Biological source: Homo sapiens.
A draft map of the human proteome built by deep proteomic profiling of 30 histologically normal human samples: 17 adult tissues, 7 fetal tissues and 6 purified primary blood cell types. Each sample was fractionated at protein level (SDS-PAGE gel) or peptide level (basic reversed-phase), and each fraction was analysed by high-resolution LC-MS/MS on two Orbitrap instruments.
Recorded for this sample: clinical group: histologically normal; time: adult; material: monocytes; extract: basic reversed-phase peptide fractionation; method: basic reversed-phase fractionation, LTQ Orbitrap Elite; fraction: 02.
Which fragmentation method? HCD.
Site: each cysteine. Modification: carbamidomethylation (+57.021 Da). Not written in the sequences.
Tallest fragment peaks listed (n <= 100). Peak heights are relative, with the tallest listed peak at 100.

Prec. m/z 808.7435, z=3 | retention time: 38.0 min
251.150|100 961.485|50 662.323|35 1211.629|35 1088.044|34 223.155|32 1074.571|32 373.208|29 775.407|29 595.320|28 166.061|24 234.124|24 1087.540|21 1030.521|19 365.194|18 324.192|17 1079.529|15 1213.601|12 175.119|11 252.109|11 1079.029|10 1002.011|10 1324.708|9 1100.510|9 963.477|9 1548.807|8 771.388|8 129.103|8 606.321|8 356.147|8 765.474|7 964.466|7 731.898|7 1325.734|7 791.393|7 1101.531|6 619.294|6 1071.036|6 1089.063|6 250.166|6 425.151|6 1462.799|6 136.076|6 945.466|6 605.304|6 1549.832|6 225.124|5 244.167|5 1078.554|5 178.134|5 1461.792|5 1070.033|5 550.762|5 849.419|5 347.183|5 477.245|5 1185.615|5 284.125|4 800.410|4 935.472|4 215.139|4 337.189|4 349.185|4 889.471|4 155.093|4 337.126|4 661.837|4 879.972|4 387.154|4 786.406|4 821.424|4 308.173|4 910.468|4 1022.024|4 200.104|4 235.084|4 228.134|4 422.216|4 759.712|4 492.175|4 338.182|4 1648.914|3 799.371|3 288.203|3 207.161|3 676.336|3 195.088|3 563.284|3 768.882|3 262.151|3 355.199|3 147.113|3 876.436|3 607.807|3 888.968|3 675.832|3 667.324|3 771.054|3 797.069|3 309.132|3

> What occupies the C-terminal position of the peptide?
Arginine (R)

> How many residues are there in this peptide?
Number of residues: 21.

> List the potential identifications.
LHNGPEEVSHLHLWIGQQSSR (0.99)

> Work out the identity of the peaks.
175.12 y(1), 223.16 a(2), 251.15 b(2), 252.11 int. HN, 262.15 y(2), 284.13 int. GPE, 309.13 int. HNG, 338.18 int. SHL, 347.18 b(3)-H2O, 349.19 y(3), 356.15 int. PEE, 365.19 b(3), 422.22 b(4), 477.25 y(4), 550.76 b(10)^2+, 605.30 y(5), 606.32 y(10)^2+, 662.32 y(6), 667.32 b(12)-NH3^2+, 675.83 b(12)^2+, 676.34 b(12)^2+ iso1, 771.05 y(20)^3+, 771.39 y(20)^3+ iso1, 775.41 y(7), 888.97 y(15)^2+, 889.47 y(15)^2+ iso1, 910.47 b(16)^2+, 961.49 y(8), 1002.01 y(17)^2+, 1030.52 y(18)^2+, 1074.57 y(9), 1079.03 y(19)-NH3^2+, 1079.53 y(19)-NH3^2+ iso1, 1087.54 y(19)^2+, 1088.04 y(19)^2+ iso1, 1100.51 b(10), 1211.63 y(10), 1213.60 b(11), 1324.71 y(11), 1461.79 y(12), 1462.80 y(12) iso1, 1548.81 y(13)